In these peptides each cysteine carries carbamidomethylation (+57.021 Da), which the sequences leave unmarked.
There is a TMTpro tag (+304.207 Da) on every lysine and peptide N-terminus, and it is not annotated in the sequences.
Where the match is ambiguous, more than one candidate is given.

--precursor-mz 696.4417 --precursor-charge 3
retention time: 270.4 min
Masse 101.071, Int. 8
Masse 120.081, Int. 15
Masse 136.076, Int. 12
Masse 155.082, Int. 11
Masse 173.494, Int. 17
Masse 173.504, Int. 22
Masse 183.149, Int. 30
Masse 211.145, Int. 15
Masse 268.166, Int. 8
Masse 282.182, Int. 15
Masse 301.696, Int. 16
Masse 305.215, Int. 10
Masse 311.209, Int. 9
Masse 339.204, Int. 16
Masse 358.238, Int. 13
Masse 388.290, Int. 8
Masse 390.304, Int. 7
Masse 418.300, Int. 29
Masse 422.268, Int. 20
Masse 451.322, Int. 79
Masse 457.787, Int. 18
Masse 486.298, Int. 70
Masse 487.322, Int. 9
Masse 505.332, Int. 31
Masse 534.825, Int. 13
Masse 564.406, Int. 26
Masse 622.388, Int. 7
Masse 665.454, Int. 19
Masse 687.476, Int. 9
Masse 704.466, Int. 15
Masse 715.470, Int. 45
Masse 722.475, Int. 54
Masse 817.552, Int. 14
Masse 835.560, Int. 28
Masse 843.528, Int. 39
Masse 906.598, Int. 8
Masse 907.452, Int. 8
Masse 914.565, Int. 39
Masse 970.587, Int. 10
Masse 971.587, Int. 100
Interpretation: LSPIQAGPLALGTLK, confident
Modified residues: only the fixed ones
Mass error: +1.0 ppm
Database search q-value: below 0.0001
From protein: Integrator complex assembly factor BRAT1 (Brat1, Q8C3R1)
Protein positions: 290-304
Protein's organism: Mus musculus
Residues whose order the peaks leave open: P3-I4, P8-L9
Annotation:
101.071: immonium Q
155.082: internal GP
183.149: internal PI-CO
211.145: internal PI
268.166: internal GPL
282.182: internal PLA
305.215: tag ion
339.204: internal PIQ
390.304: a1
418.300: b1
451.322: y1
487.322: b2-H2O
505.332: b2
564.406: y2
665.454: y3
687.476: a4
704.466: y4-H2O
715.470: b4
722.475: y4
817.552: y5-H2O
835.560: y5
843.528: b5
906.598: y6
914.565: b6
971.587: b7

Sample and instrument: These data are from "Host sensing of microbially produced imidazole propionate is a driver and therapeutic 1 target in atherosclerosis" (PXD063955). This sample is of Mus musculus origin. Enzyme used for proteolysis: trypsin. Spectra from Orbitrap Fusion, fragmentation method HCD.